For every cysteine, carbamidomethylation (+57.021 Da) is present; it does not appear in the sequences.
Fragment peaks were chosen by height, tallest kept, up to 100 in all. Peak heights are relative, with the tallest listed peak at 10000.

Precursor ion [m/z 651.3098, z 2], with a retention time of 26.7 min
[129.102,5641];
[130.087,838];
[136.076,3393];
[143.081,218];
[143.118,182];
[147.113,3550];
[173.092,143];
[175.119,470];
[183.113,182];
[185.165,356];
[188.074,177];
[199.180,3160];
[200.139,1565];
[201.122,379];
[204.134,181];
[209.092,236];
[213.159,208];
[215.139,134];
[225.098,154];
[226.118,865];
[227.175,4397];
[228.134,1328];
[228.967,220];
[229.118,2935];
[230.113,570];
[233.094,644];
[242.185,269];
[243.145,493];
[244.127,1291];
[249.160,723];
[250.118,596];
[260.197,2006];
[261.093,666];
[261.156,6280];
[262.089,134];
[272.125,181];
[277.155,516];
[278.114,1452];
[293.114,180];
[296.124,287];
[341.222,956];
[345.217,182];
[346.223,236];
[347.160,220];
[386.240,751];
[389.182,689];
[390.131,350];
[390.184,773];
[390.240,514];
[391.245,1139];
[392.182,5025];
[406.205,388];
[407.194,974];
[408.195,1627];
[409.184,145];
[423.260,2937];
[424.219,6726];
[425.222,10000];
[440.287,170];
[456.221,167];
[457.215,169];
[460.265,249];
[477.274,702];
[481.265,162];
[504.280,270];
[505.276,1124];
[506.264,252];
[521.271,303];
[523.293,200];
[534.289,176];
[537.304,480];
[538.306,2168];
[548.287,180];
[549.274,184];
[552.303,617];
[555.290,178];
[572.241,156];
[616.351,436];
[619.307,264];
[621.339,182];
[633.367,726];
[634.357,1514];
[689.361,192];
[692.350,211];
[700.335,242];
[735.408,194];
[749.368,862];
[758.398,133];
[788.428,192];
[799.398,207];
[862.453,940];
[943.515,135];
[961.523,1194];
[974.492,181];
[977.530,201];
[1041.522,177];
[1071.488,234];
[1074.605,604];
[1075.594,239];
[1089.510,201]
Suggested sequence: MEEIVKDYM(ox)K (prob. 0.90)
PTMs: oxidation on M9; Formula: C56H92N12O19S2; Monoisotopic mass: 1300.6043 Da; Mass error: +0.6 ppm; Share of listed intensity explained: 17%; Bonds covered: 7 of 9; Measured neutral mass: 1300.605 Da
Fragment ions:
mz,ion
147.113,y1
457.215,y3
572.241,y4
700.335,y5
799.398,y6
1041.522,y8
521.271,y8²⁺
261.093,b2
390.131,b3
129.102,y1-H2O
130.087,y1-NH3
735.408,y6-CH4SO
977.530,y8-CH4SO
233.094,a2
619.307,p-CH4SO²⁺
136.076,imm. Y

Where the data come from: Sample conditions: organism: Metallosphaera javensis; material: whole cells; treatment: none (host monoculture). Protease for the digest: trypsin. The instrument in this experiment was Orbitrap Exploris 480; ions were fragmented by HCD.